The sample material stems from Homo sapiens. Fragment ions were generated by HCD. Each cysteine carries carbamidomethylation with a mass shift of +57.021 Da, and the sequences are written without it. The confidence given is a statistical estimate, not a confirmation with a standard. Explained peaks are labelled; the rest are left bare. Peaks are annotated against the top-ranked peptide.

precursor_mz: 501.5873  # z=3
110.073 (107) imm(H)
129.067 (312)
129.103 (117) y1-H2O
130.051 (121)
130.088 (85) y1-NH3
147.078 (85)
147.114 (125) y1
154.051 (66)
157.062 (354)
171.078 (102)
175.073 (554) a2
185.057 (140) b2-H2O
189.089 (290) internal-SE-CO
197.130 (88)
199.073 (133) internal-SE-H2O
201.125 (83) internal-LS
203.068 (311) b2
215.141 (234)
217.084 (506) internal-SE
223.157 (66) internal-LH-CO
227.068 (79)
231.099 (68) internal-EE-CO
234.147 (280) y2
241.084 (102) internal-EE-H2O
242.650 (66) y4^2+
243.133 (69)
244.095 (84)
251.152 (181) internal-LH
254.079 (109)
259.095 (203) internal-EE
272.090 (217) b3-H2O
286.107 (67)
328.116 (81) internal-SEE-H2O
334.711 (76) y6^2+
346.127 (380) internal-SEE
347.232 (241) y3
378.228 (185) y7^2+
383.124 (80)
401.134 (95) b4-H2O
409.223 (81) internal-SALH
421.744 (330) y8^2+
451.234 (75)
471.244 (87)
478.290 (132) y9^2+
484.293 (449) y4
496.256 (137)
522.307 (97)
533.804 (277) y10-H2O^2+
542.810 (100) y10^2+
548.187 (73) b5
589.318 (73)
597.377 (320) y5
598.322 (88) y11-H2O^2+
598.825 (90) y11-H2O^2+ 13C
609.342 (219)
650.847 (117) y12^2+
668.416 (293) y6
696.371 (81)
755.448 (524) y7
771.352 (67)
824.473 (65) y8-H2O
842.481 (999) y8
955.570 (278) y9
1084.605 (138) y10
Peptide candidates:
* N[Deamidated]SSEELSSALHLSK	confident, 99%
PTMs: deamidation on N1; Chemical formula: C62H103N17O26; Precursor mass error: +9.3 ppm; Explained intensity: 77%; Bonds covered: 11 of 13; Observed mass: 1501.740 Da